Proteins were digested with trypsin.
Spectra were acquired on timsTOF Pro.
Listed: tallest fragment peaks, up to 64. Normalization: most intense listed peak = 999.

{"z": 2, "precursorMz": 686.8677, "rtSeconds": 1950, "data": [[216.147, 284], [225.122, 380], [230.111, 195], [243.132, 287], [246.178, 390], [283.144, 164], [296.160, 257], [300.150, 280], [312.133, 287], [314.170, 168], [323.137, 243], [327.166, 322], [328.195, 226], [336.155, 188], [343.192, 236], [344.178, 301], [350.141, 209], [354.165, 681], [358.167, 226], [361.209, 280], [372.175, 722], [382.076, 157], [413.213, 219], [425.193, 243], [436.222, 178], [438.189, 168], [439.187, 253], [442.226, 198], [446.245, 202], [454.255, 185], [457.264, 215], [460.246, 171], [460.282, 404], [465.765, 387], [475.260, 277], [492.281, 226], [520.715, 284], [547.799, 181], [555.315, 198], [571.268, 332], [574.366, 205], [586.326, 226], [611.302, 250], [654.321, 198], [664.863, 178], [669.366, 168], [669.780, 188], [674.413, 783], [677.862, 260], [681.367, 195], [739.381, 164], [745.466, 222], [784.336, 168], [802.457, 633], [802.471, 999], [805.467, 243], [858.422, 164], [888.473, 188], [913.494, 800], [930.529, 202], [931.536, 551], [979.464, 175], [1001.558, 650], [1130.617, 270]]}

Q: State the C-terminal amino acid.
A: It is lysine (K).

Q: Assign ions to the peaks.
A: {"802.471": "y8", "913.494": "y9-NH3", "674.413": "y6", "372.175": "b3", "354.165": "b3-H2O", "1001.558": "y10", "460.282": "y4", "246.178": "y2", "465.765": "y9^2", "225.122": "b2-H2O", "571.268": "b5", "344.178": "a3", "243.132": "b2", "361.209": "y3", "1130.617": "y11", "677.862": "parent-H2O^2", "296.160": "int(LEA-H2O)", "343.192": "y3-H2O", "492.281": "y10-H2O^2", "930.529": "y9", "442.226": "int(LEAQ)", "314.170": "int(LEA)"}

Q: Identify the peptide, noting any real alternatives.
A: ELEAQGATLVDVK
Probability: 99%

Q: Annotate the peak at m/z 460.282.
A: That peak, m/z 460.282, is y4: the last 4 residues (VDVK), charge 1+.

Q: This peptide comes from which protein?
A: Enantioselective peptide amidase (CCNA_02558, A0A0H3C9E2), residues 326 to 338.

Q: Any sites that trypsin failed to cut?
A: There are none.

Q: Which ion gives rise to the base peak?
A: That peak, m/z 802.471, is y8: the last 8 residues (GATLVDVK), charge 1+.